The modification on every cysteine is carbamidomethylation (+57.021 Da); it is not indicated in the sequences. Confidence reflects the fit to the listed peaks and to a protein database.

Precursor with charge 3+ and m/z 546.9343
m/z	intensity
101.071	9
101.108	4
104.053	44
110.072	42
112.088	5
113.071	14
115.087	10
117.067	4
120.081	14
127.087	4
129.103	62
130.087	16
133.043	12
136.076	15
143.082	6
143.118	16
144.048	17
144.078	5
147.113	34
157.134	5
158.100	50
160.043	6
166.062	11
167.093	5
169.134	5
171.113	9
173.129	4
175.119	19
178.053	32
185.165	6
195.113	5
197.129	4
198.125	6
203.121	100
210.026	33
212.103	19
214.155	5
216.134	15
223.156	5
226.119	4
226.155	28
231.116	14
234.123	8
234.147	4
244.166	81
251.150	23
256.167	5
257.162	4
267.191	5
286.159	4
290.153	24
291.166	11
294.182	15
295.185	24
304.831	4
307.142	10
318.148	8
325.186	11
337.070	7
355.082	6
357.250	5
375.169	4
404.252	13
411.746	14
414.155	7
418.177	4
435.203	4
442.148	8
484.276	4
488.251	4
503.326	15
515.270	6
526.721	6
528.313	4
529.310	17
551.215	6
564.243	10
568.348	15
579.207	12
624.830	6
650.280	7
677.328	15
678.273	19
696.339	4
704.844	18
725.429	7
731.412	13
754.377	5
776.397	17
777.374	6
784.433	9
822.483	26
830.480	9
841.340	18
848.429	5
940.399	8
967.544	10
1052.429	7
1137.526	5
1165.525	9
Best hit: MVCSGHHVYPNLPK (prob. 99%)
Calculated monoisotopic mass: 1637.7807 Da | Matched intensity: 42% | Bond coverage: 10 of 13 | Source protein: Flavin-containing monooxygenase 3 (FMO3, P31513) | Position in protein: 144-157 | Organism: Homo sapiens | Precursor neutral mass: 1637.781 Da | Stretches of unproven order: S4-H6, P10-N11
Annotation: y1 (147.113); y2 (244.166); y3 (357.250); y5 (568.348); y6 (731.412); y7 (830.480); y8 (967.544); y8++ (484.276); y11++ (624.830); y12++ (704.844); y13++ (754.377); b2 (231.116); y1-H2O (129.103); y1-NH3 (130.087); y2-H2O (226.155); y12-NH3++ (696.339); a2 (203.121); internal PNL (325.186); internal YPN (375.169); internal CSGH (442.148); internal YPNL (488.251); immonium K (101.108); immonium M (104.053); immonium H (110.072); immonium C(cam) (133.043); immonium Y (136.076)

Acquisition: Species of origin: Homo sapiens. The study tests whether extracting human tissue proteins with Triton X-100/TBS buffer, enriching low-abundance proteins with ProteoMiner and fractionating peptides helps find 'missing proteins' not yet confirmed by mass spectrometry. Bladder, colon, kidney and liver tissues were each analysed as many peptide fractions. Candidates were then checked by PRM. Sample details: material: liver tissue; method: LC-MS/MS, Q Exactive HF. Note that fragmentation was by HCD.